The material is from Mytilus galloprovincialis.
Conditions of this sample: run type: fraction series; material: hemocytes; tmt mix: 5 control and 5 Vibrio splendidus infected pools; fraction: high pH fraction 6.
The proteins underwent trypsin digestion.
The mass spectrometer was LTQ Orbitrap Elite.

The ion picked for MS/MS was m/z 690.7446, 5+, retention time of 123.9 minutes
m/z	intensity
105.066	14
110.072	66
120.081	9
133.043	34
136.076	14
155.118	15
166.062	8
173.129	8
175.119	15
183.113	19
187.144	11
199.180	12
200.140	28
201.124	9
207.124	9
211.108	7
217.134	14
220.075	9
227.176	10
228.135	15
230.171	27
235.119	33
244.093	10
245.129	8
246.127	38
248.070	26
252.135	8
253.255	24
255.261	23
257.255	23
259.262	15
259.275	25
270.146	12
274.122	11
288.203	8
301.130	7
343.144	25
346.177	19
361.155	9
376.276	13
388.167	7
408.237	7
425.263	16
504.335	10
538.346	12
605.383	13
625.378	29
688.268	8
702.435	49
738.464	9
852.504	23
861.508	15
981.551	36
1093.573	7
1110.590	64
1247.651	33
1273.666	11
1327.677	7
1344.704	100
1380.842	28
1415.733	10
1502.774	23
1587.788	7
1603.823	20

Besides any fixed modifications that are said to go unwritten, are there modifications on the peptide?
Yes, it carries carbamidomethylation on C3.

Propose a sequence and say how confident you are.
ISC[+57.0215]LNLGSNEYHPFTLTSAPHEENLSLHIR
ID confidence: 99%

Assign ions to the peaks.
imm H = 110.072; imm F = 120.081; imm C(cam) = 133.043; imm Y = 136.076; a2 = 173.129; y1 = 175.119; b2-H2O = 183.113; int(LN-CO) = 200.140; b2 = 201.124; int(HP-CO) = 207.124; int(PF-CO) = 217.134; int(SC[+57.0215]-CO) = 220.075; int(LN) = 228.135; int(HP) = 235.119; int(NE) = 244.093; int(PF) = 245.129; int(C[+57.0215]L-CO) = 246.127; int(SC[+57.0215]) = 248.070; int(C[+57.0215]L) = 274.122; y2 = 288.203; int(YH) = 301.130; b3-H2O = 343.144; int(PFT) = 346.177; b3 = 361.155; int(C[+57.0215]LN) = 388.167; y3-NH3 = 408.237; y3 = 425.263; y4 = 538.346; y5 = 625.378; y6 = 738.464; y7 = 852.504; y8 = 981.551; y9-NH3 = 1093.573; y9 = 1110.590; y10 = 1247.651; y11-NH3 = 1327.677; y11 = 1344.704; y12 = 1415.733; y13 = 1502.774; y14 = 1603.823

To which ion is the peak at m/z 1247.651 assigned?
You are looking at y10 at m/z 1247.651, which corresponds to the last 10 residues (HEENLSLHIR), charge 1+.

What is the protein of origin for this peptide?
NAD(P)H oxidase (H2O2-forming) (MGAL_10B003361, A0A8B6EV54), residues 1253 to 1282.

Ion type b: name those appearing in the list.
b2 and b3.